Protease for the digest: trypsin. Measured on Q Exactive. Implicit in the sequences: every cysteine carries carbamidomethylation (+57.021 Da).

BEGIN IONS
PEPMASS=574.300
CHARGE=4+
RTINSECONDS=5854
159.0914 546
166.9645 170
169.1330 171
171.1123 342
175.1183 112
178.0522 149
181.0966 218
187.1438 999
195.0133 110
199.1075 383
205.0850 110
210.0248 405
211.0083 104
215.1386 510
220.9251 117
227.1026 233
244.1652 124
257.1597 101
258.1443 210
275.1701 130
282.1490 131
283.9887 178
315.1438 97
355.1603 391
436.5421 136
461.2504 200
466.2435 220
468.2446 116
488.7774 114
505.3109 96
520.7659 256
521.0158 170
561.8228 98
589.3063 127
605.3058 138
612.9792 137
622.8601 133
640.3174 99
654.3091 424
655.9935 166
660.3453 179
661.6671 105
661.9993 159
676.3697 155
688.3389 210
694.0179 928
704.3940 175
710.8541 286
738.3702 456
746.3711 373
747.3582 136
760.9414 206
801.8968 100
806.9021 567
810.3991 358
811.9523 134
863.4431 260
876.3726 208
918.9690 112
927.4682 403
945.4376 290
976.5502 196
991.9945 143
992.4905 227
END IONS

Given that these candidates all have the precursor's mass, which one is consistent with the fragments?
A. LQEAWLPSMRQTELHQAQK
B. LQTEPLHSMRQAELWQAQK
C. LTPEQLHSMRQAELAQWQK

C, namely LTPEQLHSMRQAELAQWQK. The b and y ions that match come to 1 for A, 5 for B and 12 for C.

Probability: 0.99
Peak assignments: a2+ at 187.14; y17+++ at 694.02; y13++ at 806.90; immonium W at 159.09; b2+ at 215.14; y12++ at 738.37; y15++ at 927.47; internal PEQ at 355.16; internal TP at 199.11; internal TP-CO at 171.11; y14++ at 863.44; y17++++ at 520.77; internal PE at 227.10; y16++ isotope at 992.49; internal TP-H2O at 181.10; y2-NH3+ at 258.14; b12-NH3++ at 688.34; y3+ at 461.25; y5+ at 660.35; y17++++ isotope at 521.02; y16+++ isotope at 662.00; y16++ at 991.99; internal PEQLH at 605.31; y2+ at 275.17; y4+ at 589.31; internal PEQL at 468.24; y15-NH3++ at 918.97; y16+++ at 661.67; y2-H2O+ at 257.16; internal QW at 315.14